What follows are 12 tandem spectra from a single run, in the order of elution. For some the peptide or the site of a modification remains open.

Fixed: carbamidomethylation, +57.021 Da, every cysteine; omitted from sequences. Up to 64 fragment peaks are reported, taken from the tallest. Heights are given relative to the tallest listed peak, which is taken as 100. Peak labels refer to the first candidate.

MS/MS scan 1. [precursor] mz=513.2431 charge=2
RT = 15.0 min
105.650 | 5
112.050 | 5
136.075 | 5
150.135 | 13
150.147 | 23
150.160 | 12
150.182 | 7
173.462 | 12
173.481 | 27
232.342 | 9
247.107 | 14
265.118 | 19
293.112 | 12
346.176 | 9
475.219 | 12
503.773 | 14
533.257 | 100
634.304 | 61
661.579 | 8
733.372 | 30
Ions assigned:
ion	m/z
immonium Y	136.075
a2	265.118
b2	293.112
b4-H2O	475.219
y5	533.257
y6	634.304
y7	733.372
Match: EYVTPDSSK 90%
Calculated mass: 1024.4713 Da; Protein: Hsp9-like protein (hsp9, B6JV23); Observed mass: 1024.472 Da

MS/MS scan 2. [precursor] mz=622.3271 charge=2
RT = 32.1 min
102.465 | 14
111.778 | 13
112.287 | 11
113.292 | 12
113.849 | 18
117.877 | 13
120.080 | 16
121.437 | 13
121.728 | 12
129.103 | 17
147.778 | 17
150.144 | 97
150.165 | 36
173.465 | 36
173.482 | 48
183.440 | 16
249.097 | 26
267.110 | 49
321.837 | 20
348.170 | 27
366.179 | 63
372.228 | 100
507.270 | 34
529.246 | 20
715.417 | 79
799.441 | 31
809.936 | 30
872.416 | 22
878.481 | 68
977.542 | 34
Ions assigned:
ion	m/z
immonium F	120.080
y1-H2O	129.103
b2-H2O	249.097
b2	267.110
b3-H2O	348.170
b3	366.179
y4	372.228
b4	529.246
y7	715.417
b7	872.416
y8	878.481
y9	977.542
Match: EHVYPFVPAGK 90%
Calculated mass: 1242.6397 Da; Protein: Acetolactate synthase (ilv1, B6K5L0); Observed mass: 1242.640 Da

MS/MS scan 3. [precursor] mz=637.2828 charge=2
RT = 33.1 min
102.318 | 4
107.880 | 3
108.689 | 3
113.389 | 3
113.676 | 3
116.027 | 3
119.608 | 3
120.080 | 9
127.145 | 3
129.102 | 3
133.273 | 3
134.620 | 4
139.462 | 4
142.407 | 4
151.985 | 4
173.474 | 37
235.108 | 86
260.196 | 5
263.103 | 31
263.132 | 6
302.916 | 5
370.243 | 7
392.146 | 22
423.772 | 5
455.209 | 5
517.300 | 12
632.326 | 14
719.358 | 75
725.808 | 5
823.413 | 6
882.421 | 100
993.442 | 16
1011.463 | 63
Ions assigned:
ion	m/z
immonium F	120.080
y1-H2O	129.102
a2	235.108
y2	260.196
b2	263.103
y3-H2O	370.243
b3	392.146
y4	517.300
y5	632.326
y6	719.358
y7	882.421
y8	1011.463
Match: DFEYSDEQLK 99%
Calculated mass: 1272.5510 Da; Protein: Phosphotransferase (hxk2, B6K6Z4); Observed mass: 1272.551 Da

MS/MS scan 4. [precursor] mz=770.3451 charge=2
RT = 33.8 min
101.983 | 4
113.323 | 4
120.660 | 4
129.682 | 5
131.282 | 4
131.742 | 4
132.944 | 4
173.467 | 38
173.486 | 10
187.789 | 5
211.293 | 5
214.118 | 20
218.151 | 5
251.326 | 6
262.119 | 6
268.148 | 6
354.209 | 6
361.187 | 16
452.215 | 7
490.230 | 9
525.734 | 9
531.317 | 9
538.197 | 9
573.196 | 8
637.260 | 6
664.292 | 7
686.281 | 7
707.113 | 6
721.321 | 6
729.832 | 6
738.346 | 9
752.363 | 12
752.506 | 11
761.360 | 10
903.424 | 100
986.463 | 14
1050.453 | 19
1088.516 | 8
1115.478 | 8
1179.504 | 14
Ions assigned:
ion	m/z
b2	214.118
y2	218.151
internal NF	262.119
b3	361.187
y8²⁺	452.215
b4	490.230
y9²⁺	525.734
y5	531.317
internal NFEM(ox)	538.197
internal PCDEA	573.196
b5	637.260
internal PCDEAI	686.281
parent-CH4SO²⁺	738.346
y8	903.424
y9-CH4SO	986.463
y9	1050.453
y10	1179.504
Match: VNFEM(ox)PCDEAIAK 99%
Calculated mass: 1538.6745 Da; Protein: Nucleotide-sugar phosphatase (SJAG_04579, B6K773); Observed mass: 1538.676 Da

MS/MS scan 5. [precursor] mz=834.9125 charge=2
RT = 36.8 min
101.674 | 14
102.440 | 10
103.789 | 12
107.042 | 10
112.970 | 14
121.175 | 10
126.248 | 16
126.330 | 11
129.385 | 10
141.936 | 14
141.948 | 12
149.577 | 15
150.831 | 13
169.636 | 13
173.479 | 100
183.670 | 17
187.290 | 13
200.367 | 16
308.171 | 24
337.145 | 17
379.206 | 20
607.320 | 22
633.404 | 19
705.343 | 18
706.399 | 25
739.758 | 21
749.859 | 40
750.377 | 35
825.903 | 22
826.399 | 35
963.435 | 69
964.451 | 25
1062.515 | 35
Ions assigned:
ion	m/z
b3	308.171
b4	379.206
b6	607.320
y7	705.343
b7	706.399
y14²⁺	749.859
parent-H2O²⁺	825.903
parent-NH3²⁺	826.399
y9	963.435
y10	1062.515
Match: LGHADLVEEVSSAGER 90%
Calculated mass: 1667.8115 Da; Protein: T-complex protein 1 subunit delta (cct4, B6K5Z6); Observed mass: 1667.810 Da

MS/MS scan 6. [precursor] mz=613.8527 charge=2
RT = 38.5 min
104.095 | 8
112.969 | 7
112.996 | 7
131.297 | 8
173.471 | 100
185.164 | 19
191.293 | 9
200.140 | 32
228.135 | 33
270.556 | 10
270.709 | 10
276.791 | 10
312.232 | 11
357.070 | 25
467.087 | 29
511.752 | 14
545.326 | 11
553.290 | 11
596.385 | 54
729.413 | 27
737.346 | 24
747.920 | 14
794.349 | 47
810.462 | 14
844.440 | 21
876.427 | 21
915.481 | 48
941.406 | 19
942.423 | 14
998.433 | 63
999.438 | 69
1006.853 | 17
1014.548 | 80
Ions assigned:
ion	m/z
a2	185.164
b3	312.232
y7	729.413
y8	844.440
y9	915.481
y10	1014.548
Match: IVVADGVTDPLK 90%
Calculated mass: 1225.6918 Da; Protein: anthranilate synthase (trp3, B6K2N8); Observed mass: 1225.691 Da

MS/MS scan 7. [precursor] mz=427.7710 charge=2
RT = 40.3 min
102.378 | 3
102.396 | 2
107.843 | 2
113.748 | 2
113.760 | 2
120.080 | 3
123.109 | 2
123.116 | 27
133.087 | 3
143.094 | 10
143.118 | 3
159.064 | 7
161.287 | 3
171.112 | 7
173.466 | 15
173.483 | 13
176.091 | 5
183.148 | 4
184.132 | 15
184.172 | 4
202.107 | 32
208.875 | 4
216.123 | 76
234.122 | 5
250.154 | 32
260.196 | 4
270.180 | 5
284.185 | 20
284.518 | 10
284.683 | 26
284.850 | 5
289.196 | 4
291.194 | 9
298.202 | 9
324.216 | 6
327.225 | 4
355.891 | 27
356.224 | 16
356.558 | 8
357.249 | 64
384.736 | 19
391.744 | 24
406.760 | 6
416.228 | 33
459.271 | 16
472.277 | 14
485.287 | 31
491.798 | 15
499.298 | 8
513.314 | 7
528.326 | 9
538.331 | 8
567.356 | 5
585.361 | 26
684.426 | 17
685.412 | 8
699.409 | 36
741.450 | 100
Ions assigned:
ion	m/z
a2	143.118
b2	171.112
y2	260.196
b3	270.180
y3	357.249
y4	472.277
y5-H2O	567.356
y5	585.361
y6	684.426
y7	741.450
Match: IGVLDPLK 99%
Calculated mass: 853.5273 Da; Protein: Hsp60-like protein (mcp60, B6JVZ9); Observed mass: 853.527 Da

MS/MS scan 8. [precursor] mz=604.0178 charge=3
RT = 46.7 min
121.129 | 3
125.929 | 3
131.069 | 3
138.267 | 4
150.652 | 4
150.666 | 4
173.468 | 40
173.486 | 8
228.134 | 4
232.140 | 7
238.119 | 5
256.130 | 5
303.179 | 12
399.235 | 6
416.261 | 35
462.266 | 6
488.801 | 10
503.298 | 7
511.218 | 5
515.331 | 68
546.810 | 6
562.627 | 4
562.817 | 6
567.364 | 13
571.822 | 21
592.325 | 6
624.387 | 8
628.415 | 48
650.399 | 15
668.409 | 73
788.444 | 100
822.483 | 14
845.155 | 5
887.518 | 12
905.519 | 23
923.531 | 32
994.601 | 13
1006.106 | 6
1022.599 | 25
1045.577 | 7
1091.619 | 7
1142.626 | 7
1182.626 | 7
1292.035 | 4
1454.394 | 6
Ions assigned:
ion	m/z
y2	232.140
internal TPG-H2O	238.119
internal TPG	256.130
y3	303.179
y4-NH3	399.235
y4	416.261
b9²⁺	462.266
y5	515.331
y11-H2O²⁺	562.817
b5	567.364
y11²⁺	571.822
y6	628.415
b6-H2O	650.399
b6	668.409
y7	788.444
b8	822.483
y8	887.518
b9-H2O	905.519
b9	923.531
a10	994.601
b10	1022.599
y10	1045.577
y11	1142.626
b11	1182.626
Match: LRPSLTPGTVCIVLAGR 99%
Calculated mass: 1809.0295 Da; Protein: 60S ribosomal protein L6 (rpl6, B6K4V2); Observed mass: 1809.032 Da

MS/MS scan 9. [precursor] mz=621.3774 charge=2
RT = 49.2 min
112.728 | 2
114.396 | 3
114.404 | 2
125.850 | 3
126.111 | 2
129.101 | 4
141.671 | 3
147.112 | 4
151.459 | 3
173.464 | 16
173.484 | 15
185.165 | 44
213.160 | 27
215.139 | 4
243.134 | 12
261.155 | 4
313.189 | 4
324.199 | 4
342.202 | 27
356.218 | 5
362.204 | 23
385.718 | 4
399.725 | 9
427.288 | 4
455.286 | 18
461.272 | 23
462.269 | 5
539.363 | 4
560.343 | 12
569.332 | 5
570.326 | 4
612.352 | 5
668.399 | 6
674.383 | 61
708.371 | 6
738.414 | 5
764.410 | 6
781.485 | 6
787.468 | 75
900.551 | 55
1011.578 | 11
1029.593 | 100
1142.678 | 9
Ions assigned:
ion	m/z
y1-H2O	129.101
y1	147.112
a2	185.165
b2	213.160
internal LE-CO	215.139
internal LE	243.134
y2	261.155
internal NVV	313.189
b3	342.202
internal LEL	356.218
y3	362.204
b4	455.286
y4	461.272
y5	560.343
y6	674.383
b7	781.485
y7	787.468
y8	900.551
y9-H2O	1011.578
y9	1029.593
y10	1142.678
Match: VLELINVVTNK 99%
Calculated mass: 1240.7391 Da; Protein: Serine hydroxymethyltransferase (shm1, B6JYU6); Observed mass: 1240.740 Da

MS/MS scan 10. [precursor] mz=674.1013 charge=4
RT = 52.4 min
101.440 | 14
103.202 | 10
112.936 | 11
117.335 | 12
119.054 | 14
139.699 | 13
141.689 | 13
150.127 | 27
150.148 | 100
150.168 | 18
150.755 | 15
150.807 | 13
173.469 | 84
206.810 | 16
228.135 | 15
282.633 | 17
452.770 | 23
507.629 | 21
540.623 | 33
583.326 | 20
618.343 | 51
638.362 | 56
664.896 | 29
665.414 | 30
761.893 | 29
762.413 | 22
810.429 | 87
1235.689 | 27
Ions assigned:
ion	m/z
b2	228.135
y16³⁺	540.623
y12²⁺	618.343
y6	638.362
y15²⁺	761.893
y16²⁺	810.429
y12	1235.689
Match: NLFALLGEDTPSEAPAAETKPTPAPR 60%
Observed mass: 2692.376 Da

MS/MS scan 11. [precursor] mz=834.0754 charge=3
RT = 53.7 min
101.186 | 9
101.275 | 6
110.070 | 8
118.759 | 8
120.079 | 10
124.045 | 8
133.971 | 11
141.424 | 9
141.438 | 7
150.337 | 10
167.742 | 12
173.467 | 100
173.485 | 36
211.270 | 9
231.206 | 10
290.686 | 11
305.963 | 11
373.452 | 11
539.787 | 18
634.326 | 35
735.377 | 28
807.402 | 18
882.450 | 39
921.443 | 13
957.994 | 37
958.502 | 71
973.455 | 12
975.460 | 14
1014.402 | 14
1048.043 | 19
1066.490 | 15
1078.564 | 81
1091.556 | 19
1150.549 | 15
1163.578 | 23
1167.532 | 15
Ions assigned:
ion	m/z
immonium F	120.079
y9²⁺	539.787
y5	634.326
y6	735.377
y7	882.450
b11	1066.490
y9	1078.564
b12	1167.532
Match: APSFSPSASSFTPSAPVFTPSFQR 90%
Calculated mass: 2499.2070 Da; Protein: Eukaryotic peptide chain release factor GTP-binding subunit (sup35, B6JYN0); Observed mass: 2499.204 Da

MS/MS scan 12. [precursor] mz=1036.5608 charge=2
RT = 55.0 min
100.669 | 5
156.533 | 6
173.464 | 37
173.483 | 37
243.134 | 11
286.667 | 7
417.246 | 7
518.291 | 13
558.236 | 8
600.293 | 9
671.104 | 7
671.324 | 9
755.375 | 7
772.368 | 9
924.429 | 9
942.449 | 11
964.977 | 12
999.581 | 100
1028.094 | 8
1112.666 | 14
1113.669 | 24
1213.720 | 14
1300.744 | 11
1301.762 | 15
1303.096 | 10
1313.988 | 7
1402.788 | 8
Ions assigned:
ion	m/z
b2	243.134
y4	417.246
y5	518.291
b6	671.324
b7	772.368
b9-H2O	942.449
y10	999.581
y11	1112.666
y12	1213.720
y13	1300.744
Match: EILEDATSTLPSALITQAAK 90%
Calculated mass: 2071.1049 Da; Protein: 6-phosphogluconolactonase (pgl1, B6JZ01); Observed mass: 2071.107 Da

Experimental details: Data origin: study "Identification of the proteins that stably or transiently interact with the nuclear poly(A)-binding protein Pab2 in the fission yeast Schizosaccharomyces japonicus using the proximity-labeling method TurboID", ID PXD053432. The biological material was derived from Schizosaccharomyces japonicus. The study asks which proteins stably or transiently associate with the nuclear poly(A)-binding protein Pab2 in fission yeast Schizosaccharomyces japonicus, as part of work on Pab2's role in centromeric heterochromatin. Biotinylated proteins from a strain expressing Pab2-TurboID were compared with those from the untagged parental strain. Proteolysis was carried out with trypsin. The instrument was Orbitrap Fusion, and the fragmentation method was HCD.